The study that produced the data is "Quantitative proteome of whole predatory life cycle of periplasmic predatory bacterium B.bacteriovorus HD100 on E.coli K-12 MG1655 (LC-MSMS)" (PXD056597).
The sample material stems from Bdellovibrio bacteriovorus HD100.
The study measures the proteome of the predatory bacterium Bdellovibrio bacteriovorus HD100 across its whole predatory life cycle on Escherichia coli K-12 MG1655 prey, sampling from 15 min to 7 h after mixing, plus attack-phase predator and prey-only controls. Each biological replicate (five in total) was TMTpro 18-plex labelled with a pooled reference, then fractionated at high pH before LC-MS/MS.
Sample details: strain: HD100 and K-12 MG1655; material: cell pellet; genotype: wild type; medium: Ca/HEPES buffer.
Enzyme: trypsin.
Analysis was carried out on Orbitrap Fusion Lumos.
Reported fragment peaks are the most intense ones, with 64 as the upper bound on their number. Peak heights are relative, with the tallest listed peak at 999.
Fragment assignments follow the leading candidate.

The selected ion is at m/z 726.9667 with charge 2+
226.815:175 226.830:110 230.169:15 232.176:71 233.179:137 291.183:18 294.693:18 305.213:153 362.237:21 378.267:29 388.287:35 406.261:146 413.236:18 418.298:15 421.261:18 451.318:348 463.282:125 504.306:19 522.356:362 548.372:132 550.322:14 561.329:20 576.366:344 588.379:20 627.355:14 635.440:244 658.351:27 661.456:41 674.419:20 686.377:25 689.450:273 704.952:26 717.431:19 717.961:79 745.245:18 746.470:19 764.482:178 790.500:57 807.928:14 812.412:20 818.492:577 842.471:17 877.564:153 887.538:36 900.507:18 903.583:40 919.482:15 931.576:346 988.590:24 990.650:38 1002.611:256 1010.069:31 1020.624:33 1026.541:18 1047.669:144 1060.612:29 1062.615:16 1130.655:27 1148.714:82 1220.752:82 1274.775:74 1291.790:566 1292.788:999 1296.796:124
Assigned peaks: 451.32 y1 +K(+304.21), 522.36 y2 +A, 635.44 y3 +I, 764.48 y4 +E, 877.56 y5 +L, 990.65 y6 +L, 1047.67 y7 +G, 406.26 b1 +(+304.21)-T, 463.28 b2 +G, 576.37 b3 +L, 689.45 b4 +L, 818.49 b5 +E, 931.58 b6 +I, 1002.61 b7 +A, 746.47 y4-18, 378.27 a1, 548.37 a3, 661.46 a4, 790.50 a5, 903.58 a6, 717.96 parent-18^2, 413.24 internal GLLE, 305.21 cleaved tag
Candidate: (+304.21)-TGLLEIAK(+304.21)
Confidence: moderate, 75%
Other contenders: (+304.21)-TGLLELAK(+304.21) [very weak, 20%]
Neutral mass: 1451.919 Da